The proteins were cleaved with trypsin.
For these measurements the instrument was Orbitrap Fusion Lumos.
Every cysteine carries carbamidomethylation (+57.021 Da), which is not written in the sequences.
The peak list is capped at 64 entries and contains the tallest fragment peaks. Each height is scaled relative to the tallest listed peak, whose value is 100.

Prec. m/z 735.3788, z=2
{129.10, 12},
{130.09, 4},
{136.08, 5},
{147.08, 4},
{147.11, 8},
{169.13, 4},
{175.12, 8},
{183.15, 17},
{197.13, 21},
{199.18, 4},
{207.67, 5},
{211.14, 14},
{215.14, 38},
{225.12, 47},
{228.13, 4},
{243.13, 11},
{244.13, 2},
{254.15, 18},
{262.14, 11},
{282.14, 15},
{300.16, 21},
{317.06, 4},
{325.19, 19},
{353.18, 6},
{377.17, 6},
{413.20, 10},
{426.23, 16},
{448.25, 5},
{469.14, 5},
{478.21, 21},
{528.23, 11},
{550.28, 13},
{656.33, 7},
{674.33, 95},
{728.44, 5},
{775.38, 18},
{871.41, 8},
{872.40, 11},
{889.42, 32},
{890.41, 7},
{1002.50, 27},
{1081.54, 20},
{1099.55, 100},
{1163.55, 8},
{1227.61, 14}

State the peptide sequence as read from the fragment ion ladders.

The precursor's neutral mass is 1468.743 Da, given m/z 735.3788 and charge 2+.

y series (read from the C-terminus; start 19.018, water plus a proton):
y1 147.11: +128.09 = K
y2 262.14: +115.03 = D
y3 377.17: +115.03 = D
y4 478.21: +101.04 = T
y6 674.33: +196.12 = a gap that could be P + V
y7 775.38: +101.05 = T
y8 889.42: +114.04 = N
y9 1002.50: +113.08 = L/I
y10 1099.55: +97.05 = P
y 1227.61: +128.06 = a gap that could be Q, or A + G
Subtract the last y ion from the whole peptide (MH+): 242.14 = a gap that could be E + L/I, or K + N

From a start of one proton (1.007), the b ions read from the N-terminal end:
b2 243.13: +242.12 = a gap that could be E + L/I, or K + N
b3 300.16: +57.03 = G

Between the cleavages of b 300.16 and y 1099.55, by the precursor mass: 71.05 = A

What the steps support is [242.12]GAPLNT[196.12]TDDK; they leave the rest open. Each L may be isoleucine.

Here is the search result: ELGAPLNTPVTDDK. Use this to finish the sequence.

EL accounts for the 242.12 gap (calc. 242.127).
PV accounts for the 196.12 gap (calc. 196.121).
Total: 1468.741 Da calculated, 1468.743 Da from the precursor.

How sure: 0.99
Explained peaks: 130.09 [y1-NH3]; 147.11 [y1]; 169.13 [internal-PV-CO]; 183.15 [internal-PL-CO]; 197.13 [internal-PV]; 211.14 [internal-PL]; 215.14 [a2]; 225.12 [b2-H2O]; 228.13 [internal-LN]; 243.13 [b2]; 244.13 [y2-H2O]; 262.14 [y2]; 282.14 [b3-H2O]; 300.16 [b3]; 325.19 [internal-PLN]; 353.18 [b4-H2O]; 377.17 [y3]; 413.20 [internal-PVTD]; 426.23 [internal-PLNT]; 478.21 [y4]; 550.28 [y10++]; 656.33 [y6-H2O]; 674.33 [y6]; 775.38 [y7]; 871.41 [y8-H2O]; 872.40 [y8-NH3]; 889.42 [y8]; 1002.50 [y9]; 1081.54 [y10-H2O]; 1099.55 [y10]; 1227.61 [y12]